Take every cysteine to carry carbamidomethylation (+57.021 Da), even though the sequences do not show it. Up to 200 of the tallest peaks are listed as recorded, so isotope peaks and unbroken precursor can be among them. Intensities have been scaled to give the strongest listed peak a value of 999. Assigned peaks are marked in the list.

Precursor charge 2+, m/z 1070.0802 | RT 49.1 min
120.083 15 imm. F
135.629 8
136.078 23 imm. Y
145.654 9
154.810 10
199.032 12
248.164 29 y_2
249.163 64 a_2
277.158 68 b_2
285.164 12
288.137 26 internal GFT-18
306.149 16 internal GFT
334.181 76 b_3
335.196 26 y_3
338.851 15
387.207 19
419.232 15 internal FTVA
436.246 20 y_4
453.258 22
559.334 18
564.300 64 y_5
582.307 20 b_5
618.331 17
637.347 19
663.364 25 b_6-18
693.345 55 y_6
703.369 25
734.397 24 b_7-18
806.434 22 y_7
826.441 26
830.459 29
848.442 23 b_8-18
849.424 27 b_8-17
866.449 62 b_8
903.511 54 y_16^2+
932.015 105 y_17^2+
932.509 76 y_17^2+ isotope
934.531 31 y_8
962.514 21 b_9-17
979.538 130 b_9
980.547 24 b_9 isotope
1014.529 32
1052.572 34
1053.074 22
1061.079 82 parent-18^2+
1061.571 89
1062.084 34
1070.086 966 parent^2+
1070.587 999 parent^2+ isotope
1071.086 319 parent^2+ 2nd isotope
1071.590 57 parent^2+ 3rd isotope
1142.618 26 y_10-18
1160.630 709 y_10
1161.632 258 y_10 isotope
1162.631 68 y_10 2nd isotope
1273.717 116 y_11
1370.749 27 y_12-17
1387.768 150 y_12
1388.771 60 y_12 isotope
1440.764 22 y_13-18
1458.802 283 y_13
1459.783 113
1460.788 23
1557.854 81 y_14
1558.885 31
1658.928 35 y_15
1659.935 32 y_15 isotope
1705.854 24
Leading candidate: LYGFTVANIPEKIEQTSTK
Conf.: confident
Modified residues: none
Chemical formula: C97H155N23O31
Precursor error: +9.3 ppm
Protein's organism: Homo sapiens
Observed mass: 2138.146 Da

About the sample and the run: Species sampled: Homo sapiens. The proteins had been digested by trypsin. Fragmentation was carried out by HCD.